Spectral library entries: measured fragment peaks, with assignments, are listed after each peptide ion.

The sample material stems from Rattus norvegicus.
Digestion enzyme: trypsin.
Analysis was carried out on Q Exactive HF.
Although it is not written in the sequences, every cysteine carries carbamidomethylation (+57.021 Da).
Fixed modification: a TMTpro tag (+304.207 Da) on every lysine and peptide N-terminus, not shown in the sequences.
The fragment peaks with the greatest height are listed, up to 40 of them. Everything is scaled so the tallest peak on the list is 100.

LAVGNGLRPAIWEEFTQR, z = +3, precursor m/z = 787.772
120.081	2	immonium F
175.119	7	y1
418.298	3	b1
489.336	3	b2
551.294	4	y4
588.404	3	b3
680.336	4	y5
809.379	2	y6
816.489	3	b6
906.010	5	b14 2+
995.458	5	y7
1065.568	3	?
1085.675	4	b8
1108.541	2	y8
1276.632	17	y10
1366.849	3	b11
1415.703	4	y11-NH3
1552.925	2	b12
1650.881	2	?
1681.970	5	b13
1699.856	2	y14-NH3
1756.875	2	y15-NH3
1773.902	2	y15
1783.018	2	?
1872.969	2	y16
1944.008	7	y17
1958.082	3	b15
2057.093	2	?
2059.126	2	b16
2142.127	3	?
2158.146	6	?
2169.142	3	?
2183.141	9	?
2186.150	14	?
2200.162	58	?
2203.171	92	?
2231.165	14	?
2317.273	3	?
2343.279	4	?
2361.299	100	prec
Confidence: near certain

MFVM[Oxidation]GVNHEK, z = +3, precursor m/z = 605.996
110.071	100	immonium H
230.170	24	?
233.180	13	?
252.109	14	int. NH
305.214	22	tag ion
323.225	21	?
388.288	14	?
399.209	11	?
436.255	43	b1
451.320	80	y1
555.328	19	a2
562.351	13	y2-H2O
580.362	87	y2
654.396	39	a3
682.391	81	b3
717.421	74	y3
765.428	17	b4-CH4SO
814.438	15	y4-NH3
822.451	41	b5-CH4SO
829.429	17	b4
831.465	42	y4
886.448	29	b5
893.524	17	?
921.518	19	b6-CH4SO
1012.508	13	?
1035.559	31	b7-CH4SO
1049.646	33	?
1053.657	48	?
1070.589	23	y7-CH4SO
1210.784	62	?
1431.694	11	?
1437.723	16	?
1439.731	12	?
1577.825	17	?
1590.833	42	?
1594.850	39	?
1658.848	15	?
1734.949	16	?
1747.954	70	?
1750.967	33	?
Confidence: near certain

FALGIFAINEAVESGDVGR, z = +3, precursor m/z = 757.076
120.081	70	immonium F
136.076	8	?
169.134	6	?
175.119	6	y1
197.128	6	?
228.134	5	int. IN
232.140	5	y2
244.093	7	int. NE
315.130	5	int. NEA
331.209	24	y3
451.320	16	?
452.283	7	b1
461.304	11	?
503.257	7	y5
523.320	10	b2
564.404	14	?
590.290	19	y6
636.405	13	b3
663.473	11	?
693.426	80	b4
719.332	26	y7
778.515	10	a5
788.407	31	?
806.510	100	b5
818.400	27	y8
859.594	22	?
887.517	5	?
889.437	29	y9
901.495	31	?
953.579	36	b6
1014.579	14	?
1018.480	14	y10
1024.616	40	b7
1115.498	7	y11-NH3
1132.524	32	y11
1137.700	6	b8
1143.492	6	?
1316.644	5	y13
1380.786	11	b10
2111.139	7	?
Confidence: near certain

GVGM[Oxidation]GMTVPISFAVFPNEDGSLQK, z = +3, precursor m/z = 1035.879
110.071	5	?
120.081	6	immonium F
183.149	10	int. PI-CO
211.144	6	int. PI
280.166	12	int. TVP-H2O
298.176	10	int. TVP
341.146	5	int. PNE
418.299	6	?
427.234	11	?
451.320	22	y1
516.282	12	int. PISFA
579.379	16	y2
615.351	5	int. PISFAV
665.362	9	b4
692.463	10	y3
722.383	14	b5
779.495	8	y4
836.517	18	y5
853.423	12	b6
872.461	5	?
890.473	7	b7-CH4SO
936.460	38	b7-H2O
951.544	10	y6
954.471	33	b7
971.531	5	?
989.542	11	b8-CH4SO
1025.545	10	a8
1053.539	100	b8
1083.576	7	?
1194.629	6	y8
1263.678	7	b10
1274.661	6	y9-NH3
1291.682	64	y9
1437.747	9	?
1438.750	10	y10
1455.759	8	?
1568.840	8	?
1667.912	6	?
1738.949	6	?
1980.080	7	?
Confidence: near certain